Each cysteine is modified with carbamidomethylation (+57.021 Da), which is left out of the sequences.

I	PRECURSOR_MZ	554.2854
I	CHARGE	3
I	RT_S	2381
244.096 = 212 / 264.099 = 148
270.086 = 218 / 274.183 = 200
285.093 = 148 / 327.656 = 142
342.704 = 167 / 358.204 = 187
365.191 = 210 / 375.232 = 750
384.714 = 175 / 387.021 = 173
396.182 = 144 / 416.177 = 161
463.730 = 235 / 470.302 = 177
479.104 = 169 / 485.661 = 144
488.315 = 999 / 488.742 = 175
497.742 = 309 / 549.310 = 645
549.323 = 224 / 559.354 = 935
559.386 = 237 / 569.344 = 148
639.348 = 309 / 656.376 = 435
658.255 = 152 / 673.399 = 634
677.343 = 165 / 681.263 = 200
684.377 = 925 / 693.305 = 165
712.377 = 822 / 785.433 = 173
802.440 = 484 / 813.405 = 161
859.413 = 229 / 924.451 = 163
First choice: AILHNYM[Oxidation]ENAITVR
Est. probability: 99%
Alternatives: nothing close
Molecular formula: C72H117N21O22S
Intensity explained: 63%
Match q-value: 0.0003
Measured neutral mass: 1659.834 Da
Stretches of unproven order: A1-N5, V13-R14
What each peak is: y(2) = 274.183, y(3) = 375.232, y(4) = 488.315, y(5) = 559.354, y(6) = 673.399, y(7) = 802.440, b(5) = 549.310, b(6) = 712.377, b(7) = 859.413, y(3)-NH3 = 358.204, y(4)-H2O = 470.302, y(6)-NH3 = 656.376, b(8)-CH4SO = 924.451, a(6) = 684.377, internal LHN = 365.191

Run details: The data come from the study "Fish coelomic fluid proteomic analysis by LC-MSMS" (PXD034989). Digestion: trypsin. The spectra were recorded on timsTOF Pro.